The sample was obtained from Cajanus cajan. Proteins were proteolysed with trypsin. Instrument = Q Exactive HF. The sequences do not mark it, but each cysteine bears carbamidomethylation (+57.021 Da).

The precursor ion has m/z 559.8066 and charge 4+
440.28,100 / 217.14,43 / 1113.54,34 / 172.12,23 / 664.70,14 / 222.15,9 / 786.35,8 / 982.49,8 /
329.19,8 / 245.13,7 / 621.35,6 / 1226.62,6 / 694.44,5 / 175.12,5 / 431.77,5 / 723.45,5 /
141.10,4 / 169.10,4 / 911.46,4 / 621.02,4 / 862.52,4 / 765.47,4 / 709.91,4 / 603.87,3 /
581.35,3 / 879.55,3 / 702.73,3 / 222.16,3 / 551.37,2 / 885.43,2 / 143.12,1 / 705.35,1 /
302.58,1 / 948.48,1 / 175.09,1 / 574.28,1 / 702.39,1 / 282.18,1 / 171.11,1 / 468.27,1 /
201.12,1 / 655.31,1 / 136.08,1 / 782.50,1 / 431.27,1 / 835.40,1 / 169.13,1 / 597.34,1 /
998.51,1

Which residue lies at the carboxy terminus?
It is arginine (R).

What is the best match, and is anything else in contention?
MIMATNRPDVLDPALLRPGR
P(correct): 99%

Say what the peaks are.
m/z 141.10: internal PA-CO
m/z 169.10: internal PA
m/z 175.12: y1
m/z 217.14: a2
m/z 245.13: b2
m/z 282.18: internal PAL
m/z 329.19: y3
m/z 431.77: y8-NH3²⁺
m/z 440.28: y8²⁺
m/z 468.27: y4-NH3
m/z 551.37: internal PALLR
m/z 581.35: y5-NH3
m/z 597.34: y16³⁺
m/z 603.87: y11²⁺
m/z 621.02: y17³⁺
m/z 621.35: y17³⁺ M+1
m/z 664.70: y18³⁺
m/z 694.44: y6-NH3
m/z 702.39: y19³⁺
m/z 702.73: y19³⁺ M+1
m/z 709.91: y13²⁺
m/z 765.47: y7-NH3
m/z 782.50: y7
m/z 862.52: y8-NH3
m/z 879.55: y8